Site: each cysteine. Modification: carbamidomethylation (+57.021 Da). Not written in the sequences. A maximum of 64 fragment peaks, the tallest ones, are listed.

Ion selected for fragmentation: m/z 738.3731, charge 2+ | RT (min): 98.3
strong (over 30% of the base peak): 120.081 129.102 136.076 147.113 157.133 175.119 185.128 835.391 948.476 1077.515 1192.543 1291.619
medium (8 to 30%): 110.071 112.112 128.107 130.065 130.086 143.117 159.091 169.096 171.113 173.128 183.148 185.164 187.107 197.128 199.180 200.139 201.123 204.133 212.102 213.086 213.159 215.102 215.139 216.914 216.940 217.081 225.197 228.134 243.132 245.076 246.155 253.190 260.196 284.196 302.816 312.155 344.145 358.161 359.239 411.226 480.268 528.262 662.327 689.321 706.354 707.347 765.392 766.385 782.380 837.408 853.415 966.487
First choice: ALVDELEW(diox)EIAR
Reliability: 90%
Formula: C65H102N16O23
Theoretical neutral mass: 1474.7304 Da
Precursor mass error: +0.9 ppm
Backbone bonds with an ion: 9 of 11
Protein match: Protein canopy homolog 2 (Cnpy2, Q9QXT0)
Protein's organism: Mus musculus
Precursor neutral mass: 1474.732 Da
Order taken from the database: A1-L2, W8-E9
Peak annotations:
- a2, 157.13
- imm. W, 159.09
- y1, 175.12
- b2, 185.13
- int. LV-CO, 185.16
- int. VD-CO, 187.11
- int. LV, 213.16
- int. VD, 215.10
- int. EL-CO, 215.14
- int. DE-CO, 217.08
- int. EL, 243.13
- int. DE, 245.08
- y2, 246.16
- b3, 284.20
- int. VDE, 344.15
- int. DEL, 358.16
- y3, 359.24
- b5, 528.26
- y5-NH3, 689.32
- y5, 706.35
- y6, 835.39
- y7, 948.48
- y8, 1077.52
- y9, 1192.54
- y10, 1291.62

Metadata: Biological source: Mus musculus. The sample: strain: C57BL/6; material: jejunum enterocytes. Enzyme used for proteolysis: trypsin. Fragmentation mode: HCD.